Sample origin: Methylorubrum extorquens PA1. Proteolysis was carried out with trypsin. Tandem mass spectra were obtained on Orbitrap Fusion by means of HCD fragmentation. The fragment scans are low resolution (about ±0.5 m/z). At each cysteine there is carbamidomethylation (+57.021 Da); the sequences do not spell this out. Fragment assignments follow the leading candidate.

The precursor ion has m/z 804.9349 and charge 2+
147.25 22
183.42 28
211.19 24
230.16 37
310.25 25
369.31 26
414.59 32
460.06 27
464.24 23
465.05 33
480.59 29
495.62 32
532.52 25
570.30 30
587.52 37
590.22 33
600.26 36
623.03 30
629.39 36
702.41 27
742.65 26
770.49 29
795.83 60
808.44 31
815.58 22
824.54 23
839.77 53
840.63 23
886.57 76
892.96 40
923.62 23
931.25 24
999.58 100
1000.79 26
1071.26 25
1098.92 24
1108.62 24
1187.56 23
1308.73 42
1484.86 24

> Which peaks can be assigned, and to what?
- 147.25: y1
- 230.16: b2
- 570.30: y7-NH3
- 587.52: y7
- 702.41: y8
- 795.83: p-H2O++
- 815.58: y9
- 886.57: y10
- 999.58: y11
- 1308.73: y14

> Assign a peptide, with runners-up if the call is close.
DNAPLVIAIDGPAASGK 99%

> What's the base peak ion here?
The signal at m/z 999.58 is annotated y11: the last 11 residues (IAIDGPAASGK), charge 1+.